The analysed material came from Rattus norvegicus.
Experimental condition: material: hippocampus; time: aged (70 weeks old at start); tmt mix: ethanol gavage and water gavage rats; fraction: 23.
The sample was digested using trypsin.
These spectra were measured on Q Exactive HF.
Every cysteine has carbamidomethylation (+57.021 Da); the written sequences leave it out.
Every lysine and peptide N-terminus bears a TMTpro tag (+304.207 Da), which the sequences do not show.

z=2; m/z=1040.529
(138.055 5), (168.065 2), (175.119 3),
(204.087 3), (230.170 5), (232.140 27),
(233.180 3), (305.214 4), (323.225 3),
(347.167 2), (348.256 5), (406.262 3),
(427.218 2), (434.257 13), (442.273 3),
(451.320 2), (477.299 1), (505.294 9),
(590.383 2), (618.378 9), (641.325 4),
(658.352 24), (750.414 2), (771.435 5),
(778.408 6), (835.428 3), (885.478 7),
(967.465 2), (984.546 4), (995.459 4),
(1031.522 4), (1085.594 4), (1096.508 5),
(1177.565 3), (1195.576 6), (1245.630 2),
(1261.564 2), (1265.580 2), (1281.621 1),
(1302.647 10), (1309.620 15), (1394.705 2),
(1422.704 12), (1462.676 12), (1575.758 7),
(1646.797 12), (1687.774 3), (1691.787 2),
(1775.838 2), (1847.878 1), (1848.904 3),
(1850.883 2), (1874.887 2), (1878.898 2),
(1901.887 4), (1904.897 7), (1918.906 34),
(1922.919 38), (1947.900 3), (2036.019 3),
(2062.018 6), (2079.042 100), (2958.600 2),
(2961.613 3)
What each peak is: 175.12 y1 | 232.14 y2 | 347.17 y3 | 658.35 y6 | 771.44 y7 | 885.48 y8 | 984.55 y9 | 1085.59 y10 | 1245.63 y11 | 1302.65 y12 | 1462.68 y13 | 1575.76 y14 | 1646.80 y15 | 434.26 b1 | 505.29 b2 | 618.38 b3 | 778.41 b4 | 835.43 b5 | 995.46 b6 | 1096.51 b7 | 1195.58 b8 | 1309.62 b9 | 1422.70 b10 | 1848.90 b14 | 641.33 y6-NH3 | 1177.57 b8-H2O | 406.26 a1 | 477.30 a2 | 590.38 a3 | 750.41 a4 | 967.47 a6 | 1281.62 a9 | 1394.71 a10 | 1031.52 precursor-H2O 2+ | 427.22 PTID internal | 305.21 whole tag
ID: EALCGCTVNIPTIDGR
Assignment confidence: confident
Alternatives: none
PTMs: only the fixed ones; Formula: C80[13C]7H147N23[15N]2O29S2; Calculated mass: 2079.0414 Da; Organism: Rattus norvegicus; Order not fixed by the main ion series: P11-I13